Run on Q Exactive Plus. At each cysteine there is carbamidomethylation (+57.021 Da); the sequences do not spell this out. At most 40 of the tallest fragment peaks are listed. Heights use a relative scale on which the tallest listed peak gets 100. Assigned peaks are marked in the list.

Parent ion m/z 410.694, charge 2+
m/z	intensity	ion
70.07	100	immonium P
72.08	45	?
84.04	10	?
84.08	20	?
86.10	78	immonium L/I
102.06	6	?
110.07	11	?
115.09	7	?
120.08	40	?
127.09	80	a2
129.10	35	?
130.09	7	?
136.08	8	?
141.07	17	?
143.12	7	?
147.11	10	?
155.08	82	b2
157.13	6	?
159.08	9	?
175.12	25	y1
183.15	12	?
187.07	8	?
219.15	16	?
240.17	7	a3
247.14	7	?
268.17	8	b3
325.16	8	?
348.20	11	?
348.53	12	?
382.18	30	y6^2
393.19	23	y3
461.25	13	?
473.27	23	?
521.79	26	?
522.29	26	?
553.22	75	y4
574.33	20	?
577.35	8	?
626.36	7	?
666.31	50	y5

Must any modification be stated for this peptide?
None.

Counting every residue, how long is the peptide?
Its length is 7 residues.

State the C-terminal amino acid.
Arginine, R.

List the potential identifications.
GPLCSMR, probability 99%

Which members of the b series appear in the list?
b2 and b3.